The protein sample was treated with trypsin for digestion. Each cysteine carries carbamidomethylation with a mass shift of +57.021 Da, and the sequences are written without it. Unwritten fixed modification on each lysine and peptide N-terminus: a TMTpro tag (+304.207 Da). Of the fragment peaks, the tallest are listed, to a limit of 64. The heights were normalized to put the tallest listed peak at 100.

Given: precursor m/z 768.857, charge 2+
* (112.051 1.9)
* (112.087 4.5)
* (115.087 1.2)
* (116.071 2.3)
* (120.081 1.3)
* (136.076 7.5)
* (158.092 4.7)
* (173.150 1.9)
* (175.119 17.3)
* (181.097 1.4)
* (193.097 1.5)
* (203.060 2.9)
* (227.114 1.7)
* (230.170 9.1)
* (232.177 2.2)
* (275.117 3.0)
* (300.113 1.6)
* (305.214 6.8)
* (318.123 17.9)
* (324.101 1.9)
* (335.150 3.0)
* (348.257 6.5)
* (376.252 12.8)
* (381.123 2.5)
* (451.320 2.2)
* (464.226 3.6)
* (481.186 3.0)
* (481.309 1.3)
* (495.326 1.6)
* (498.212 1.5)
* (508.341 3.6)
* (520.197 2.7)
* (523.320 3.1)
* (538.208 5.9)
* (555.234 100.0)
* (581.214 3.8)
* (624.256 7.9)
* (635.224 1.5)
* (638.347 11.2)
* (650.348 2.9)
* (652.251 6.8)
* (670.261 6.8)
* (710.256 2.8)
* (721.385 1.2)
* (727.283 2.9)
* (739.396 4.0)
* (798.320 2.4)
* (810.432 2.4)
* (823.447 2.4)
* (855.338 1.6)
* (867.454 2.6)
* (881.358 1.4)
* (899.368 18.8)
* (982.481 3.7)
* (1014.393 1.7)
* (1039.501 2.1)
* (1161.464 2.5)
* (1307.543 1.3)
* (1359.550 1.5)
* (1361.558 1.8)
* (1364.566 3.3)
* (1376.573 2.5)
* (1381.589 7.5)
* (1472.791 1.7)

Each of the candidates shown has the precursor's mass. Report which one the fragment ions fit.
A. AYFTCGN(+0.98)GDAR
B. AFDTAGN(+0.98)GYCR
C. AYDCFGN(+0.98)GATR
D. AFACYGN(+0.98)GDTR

Candidate B. Looking at matched b and y ions, we get 3 for A, 18 for B, 3 for C and 5 for D.

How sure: almost certain, 99%
Fragment assignments:
- 555.234: y4+
- 899.368: y8+
- 318.123: y2-NH3+
- 175.119: y1+
- 376.252: b1+
- 638.347: b3+
- 136.076: Imm-Y
- 670.261: y5+
- 305.214: whole tag
- 348.257: a1+
- 538.208: y4-NH3+
- 158.092: y1-NH3+
- 112.087: Imm-R-NH3
- 739.396: b4+
- 982.481: b7+
- 523.320: b2+
- 335.150: y2+
- 481.186: y3-NH3+
- 727.283: y6+
- 710.256: y6-NH3+
- 867.454: b6+
- 1161.464: y10+
- 381.123: int GYC
- 798.320: y7+
- 810.432: b5+
- 1039.501: b8+
- 324.101: int YC
- 1014.393: y9+
- 495.326: a2+
- 498.212: y3+
- 881.358: y8-H2O+
- 120.081: Imm-F
- 721.385: b4-H2O+